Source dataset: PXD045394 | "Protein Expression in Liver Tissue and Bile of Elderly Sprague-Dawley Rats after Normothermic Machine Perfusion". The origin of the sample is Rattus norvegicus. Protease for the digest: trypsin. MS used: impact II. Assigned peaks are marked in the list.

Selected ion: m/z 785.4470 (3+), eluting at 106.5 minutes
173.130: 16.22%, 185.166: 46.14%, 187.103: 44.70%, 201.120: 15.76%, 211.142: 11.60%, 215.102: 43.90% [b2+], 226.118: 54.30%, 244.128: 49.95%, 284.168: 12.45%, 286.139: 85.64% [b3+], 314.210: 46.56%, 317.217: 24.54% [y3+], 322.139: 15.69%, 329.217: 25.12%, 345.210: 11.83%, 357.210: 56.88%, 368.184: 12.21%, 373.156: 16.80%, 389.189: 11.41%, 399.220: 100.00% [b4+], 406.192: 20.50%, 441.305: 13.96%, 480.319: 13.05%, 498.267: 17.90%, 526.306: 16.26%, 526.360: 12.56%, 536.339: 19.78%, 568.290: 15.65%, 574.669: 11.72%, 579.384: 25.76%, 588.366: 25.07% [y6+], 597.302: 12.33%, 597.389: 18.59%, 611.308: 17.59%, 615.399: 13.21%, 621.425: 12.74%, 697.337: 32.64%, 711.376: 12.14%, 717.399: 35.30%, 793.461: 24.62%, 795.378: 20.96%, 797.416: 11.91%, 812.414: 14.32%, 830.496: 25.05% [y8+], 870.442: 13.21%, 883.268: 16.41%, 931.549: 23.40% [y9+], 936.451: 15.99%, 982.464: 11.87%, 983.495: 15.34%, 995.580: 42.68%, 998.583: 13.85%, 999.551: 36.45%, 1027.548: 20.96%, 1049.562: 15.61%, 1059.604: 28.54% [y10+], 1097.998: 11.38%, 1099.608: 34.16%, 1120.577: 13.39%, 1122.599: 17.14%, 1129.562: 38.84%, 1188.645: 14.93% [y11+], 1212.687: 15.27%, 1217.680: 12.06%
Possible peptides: {"DVALVLTVLLEEQTLEASLGLK": "90%"}
Modifications: none
Error: -7.0 ppm
Intensity explained: 24%
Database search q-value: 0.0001
From protein: Torsin-1A-interacting protein 1 (Tor1aip1, Q5PQX1)
Residues: 505-526